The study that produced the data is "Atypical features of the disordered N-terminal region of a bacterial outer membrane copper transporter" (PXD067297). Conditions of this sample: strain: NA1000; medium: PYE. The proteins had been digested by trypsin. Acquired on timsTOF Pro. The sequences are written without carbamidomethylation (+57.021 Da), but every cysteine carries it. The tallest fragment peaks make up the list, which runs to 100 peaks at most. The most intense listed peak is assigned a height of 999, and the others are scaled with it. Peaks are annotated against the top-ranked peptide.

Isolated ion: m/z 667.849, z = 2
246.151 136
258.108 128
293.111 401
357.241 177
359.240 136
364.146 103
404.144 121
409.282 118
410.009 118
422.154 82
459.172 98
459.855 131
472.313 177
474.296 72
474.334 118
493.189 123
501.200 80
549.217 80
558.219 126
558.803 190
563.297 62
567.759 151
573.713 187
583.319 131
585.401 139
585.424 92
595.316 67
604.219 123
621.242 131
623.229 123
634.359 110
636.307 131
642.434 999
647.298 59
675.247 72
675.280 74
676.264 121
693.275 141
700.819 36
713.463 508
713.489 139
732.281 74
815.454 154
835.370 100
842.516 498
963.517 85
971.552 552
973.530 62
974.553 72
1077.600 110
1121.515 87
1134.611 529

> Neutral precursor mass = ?
M = (m/z − 1.00728) × 2 = 1333.683 Da.

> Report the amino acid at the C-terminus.
It is arginine (R).

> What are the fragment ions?
| m/z | ion |
|---|---|
| 359.240 | y3 +LAR |
| 585.401 | y5 +IL |
| 642.434 | y6 +G |
| 713.463 | y7 +A |
| 357.241 | y7(2+) |
| 842.516 | y8 +E |
| 971.552 | y9 +E |
| 1134.611 | y10 +Y |
| 364.146 | b3 +EAY |
| 493.189 | b4 +E |
| 693.275 | b6 +EA |
| 558.803 | y10-H2O(2+) |
| 604.219 | b5-H2O |
| 732.281 | b7-H2O |
| 258.108 | int. EAG |
| 293.111 | int. YE |
| 404.144 | int. YEE-H2O |
| 422.154 | int. YEE |

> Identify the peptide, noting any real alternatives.
EAYEEAGILLAR (0.99)